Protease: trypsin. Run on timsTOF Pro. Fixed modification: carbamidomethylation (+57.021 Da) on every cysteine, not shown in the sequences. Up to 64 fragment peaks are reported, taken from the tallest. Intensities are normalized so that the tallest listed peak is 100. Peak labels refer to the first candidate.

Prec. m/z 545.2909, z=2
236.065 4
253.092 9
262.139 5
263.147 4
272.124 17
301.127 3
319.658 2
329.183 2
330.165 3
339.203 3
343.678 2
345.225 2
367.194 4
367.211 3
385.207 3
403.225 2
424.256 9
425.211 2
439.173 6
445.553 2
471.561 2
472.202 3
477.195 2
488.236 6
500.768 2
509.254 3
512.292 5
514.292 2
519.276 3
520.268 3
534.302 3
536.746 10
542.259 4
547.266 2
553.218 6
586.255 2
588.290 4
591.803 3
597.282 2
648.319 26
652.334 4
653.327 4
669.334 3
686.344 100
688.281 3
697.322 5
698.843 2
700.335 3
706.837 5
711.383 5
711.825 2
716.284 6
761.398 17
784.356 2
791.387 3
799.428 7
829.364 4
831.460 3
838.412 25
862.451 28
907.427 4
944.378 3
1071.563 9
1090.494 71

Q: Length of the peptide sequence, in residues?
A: 11 residues long.

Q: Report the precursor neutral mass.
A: The m/z less the proton mass (1.00728), all multiplied by 2, is 1088.567 Da.

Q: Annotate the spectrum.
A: 519.276 -> y5+, 648.319 -> y6+, 761.398 -> y7+, 862.451 -> y8+, 329.183 -> b4+, 686.344 -> b7+, 500.768 -> y10-H2O++, 424.256 -> b5-H2O+

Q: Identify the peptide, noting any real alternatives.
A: AGVTIEDVSAK (0.99)
Likely interfering peptide: DHWNYLDK [z=2] - 253.092 -> b2+, 262.139 -> y2+, 439.173 -> b3+, 553.218 -> b4+, 652.334 -> y5+, 829.364 -> b6+, 838.412 -> y6+